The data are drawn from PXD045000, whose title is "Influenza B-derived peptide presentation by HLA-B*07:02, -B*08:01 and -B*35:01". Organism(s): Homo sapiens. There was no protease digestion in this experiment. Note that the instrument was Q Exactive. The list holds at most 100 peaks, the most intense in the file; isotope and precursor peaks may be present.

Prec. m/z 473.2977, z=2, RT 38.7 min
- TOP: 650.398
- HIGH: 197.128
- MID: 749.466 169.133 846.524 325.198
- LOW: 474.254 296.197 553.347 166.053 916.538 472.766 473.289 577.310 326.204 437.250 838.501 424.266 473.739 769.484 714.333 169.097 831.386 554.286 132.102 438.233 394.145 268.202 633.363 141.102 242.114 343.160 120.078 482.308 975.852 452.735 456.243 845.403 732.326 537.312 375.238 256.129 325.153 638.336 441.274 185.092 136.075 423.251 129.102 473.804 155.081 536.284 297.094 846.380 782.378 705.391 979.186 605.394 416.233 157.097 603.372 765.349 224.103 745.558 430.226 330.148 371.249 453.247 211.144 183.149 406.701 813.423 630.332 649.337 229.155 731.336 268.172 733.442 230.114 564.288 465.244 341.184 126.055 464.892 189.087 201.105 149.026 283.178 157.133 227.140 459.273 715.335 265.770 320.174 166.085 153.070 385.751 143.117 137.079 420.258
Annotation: 132.10 = y1 | 229.16 = y2 | 482.31 = y4 | 553.35 = y5 | 650.40 = y6 | 749.47 = y7 | 375.24 = y7^2 | 846.52 = y8 | 197.13 = b2 | 296.20 = b3 | 211.14 = y2-18 | 169.13 = a2 | 268.20 = a3 | 141.10 = PA-28 internal | 169.10 = PA internal | 325.20 = PAR internal | 424.27 = VPAR internal | 326.20 = PAR internal 13C
Sequence: VPVPARPPL 99%
Calculated mass: 944.5807 Da
Share of listed intensity explained: 84%
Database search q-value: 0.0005
Species: Homo sapiens
Precursor neutral mass: 944.581 Da
Order not fixed by the main ion series: R6-P7